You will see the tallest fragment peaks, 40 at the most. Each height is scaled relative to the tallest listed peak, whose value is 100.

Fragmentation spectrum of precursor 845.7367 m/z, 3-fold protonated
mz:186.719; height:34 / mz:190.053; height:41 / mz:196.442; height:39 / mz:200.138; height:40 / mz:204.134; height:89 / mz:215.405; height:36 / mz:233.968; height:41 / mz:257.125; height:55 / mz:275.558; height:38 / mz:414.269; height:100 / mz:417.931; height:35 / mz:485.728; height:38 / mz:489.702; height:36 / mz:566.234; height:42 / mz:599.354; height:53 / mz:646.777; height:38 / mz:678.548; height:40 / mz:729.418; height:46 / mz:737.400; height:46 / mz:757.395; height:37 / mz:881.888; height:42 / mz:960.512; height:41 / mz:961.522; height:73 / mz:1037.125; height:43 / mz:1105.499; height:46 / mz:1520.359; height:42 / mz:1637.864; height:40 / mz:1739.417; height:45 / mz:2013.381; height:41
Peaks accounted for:
y4 414.269
y2 204.134
b3 257.125
y6 599.354
y9 960.512
Likeliest peptide: AANLYSC[+57.0215]HPDADFLDFVNAPIGK
ID confidence: 60%
Lower-ranked matches: none in contention

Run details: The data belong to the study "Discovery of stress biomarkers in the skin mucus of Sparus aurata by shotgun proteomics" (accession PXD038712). The sample under study is from Sparus aurata. Sample details: material: skin mucus; treatment: hypoxia. The digestion used trypsin. Data were collected on Q Exactive.